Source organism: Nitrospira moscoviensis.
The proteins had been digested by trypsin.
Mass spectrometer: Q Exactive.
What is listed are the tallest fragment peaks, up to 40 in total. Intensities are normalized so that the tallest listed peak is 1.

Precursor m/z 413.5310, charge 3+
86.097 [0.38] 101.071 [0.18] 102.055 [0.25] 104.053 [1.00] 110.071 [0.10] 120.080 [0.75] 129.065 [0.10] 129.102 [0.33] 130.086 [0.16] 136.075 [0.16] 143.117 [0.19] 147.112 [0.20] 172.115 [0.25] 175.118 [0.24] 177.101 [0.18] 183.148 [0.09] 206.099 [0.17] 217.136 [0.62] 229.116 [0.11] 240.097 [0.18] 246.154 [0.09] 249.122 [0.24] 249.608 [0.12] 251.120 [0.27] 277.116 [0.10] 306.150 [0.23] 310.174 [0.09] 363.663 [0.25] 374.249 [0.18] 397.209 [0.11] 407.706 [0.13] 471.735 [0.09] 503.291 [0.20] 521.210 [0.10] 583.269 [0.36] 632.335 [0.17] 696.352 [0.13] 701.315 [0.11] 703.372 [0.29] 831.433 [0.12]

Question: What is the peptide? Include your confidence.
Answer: MFEQAEEARK
Probability: 0.99
Not ruled out: n/a

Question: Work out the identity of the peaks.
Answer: 147.112 [y1], 374.249 [y3], 503.291 [y4], 632.335 [y5], 703.372 [y6], 831.433 [y7], 129.102 [y1-H2O], 130.086 [y1-NH3], 407.706 [y7-NH3++], 471.735 [y8-H2O++], 251.120 [a2], 101.071 [immonium Q], 102.055 [immonium E], 104.053 [immonium M], 120.080 [immonium F]